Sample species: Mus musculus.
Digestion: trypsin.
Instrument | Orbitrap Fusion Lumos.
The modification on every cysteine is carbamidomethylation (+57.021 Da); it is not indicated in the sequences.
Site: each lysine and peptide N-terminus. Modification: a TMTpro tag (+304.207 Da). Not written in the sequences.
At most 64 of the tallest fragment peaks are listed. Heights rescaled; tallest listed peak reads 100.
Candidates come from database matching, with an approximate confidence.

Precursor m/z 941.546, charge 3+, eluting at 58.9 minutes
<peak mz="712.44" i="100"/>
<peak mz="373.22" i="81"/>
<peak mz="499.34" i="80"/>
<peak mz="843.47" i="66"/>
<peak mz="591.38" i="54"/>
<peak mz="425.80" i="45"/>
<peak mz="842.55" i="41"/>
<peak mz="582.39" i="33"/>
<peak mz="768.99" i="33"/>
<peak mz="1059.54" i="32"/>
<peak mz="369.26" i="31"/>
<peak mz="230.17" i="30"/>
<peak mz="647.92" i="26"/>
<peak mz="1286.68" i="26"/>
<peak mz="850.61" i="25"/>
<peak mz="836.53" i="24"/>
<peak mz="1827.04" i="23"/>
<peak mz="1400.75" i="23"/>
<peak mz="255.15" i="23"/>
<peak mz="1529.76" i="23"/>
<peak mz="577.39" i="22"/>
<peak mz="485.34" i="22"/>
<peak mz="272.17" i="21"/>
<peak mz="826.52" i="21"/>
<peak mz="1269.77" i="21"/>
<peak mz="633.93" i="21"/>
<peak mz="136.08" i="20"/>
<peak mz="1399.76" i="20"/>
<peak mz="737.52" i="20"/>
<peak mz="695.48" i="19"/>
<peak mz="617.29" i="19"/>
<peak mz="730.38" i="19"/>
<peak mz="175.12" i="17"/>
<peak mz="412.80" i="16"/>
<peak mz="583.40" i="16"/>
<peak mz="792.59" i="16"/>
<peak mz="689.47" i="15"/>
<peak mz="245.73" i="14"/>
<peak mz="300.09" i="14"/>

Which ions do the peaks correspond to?
- y1, 175.12
- y2, 272.17
- y3, 373.22
- y5, 617.29
- y6, 730.38
- y7, 843.47
- y9, 1059.54
- y11, 1286.68
- y12, 1399.76
- b1, 737.52
- b1²⁺, 369.26
- b2, 850.61
- b2²⁺, 425.80
- b3²⁺, 499.34
- b5²⁺, 591.38
- b6²⁺, 647.92
- b7²⁺, 712.44
- b8²⁺, 768.99
- y2-NH3, 255.15
- b5-H2O²⁺, 582.39
- y12+i, 1400.75

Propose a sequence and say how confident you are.
KIFPSLELNITDLLEDTPR 99%

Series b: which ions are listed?
b1, b2, b3, b5, b6, b7 and b8.

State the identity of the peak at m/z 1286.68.
m/z 1286.68 = y11; the last 11 residues (NITDLLEDTPR), charge 1+.

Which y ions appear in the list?
y1, y2, y3, y5, y6, y7, y9, y11 and y12.

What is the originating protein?
Ubiquitin carboxyl-terminal hydrolase CYLD (Cyld, Q80TQ2), residues 764 to 782.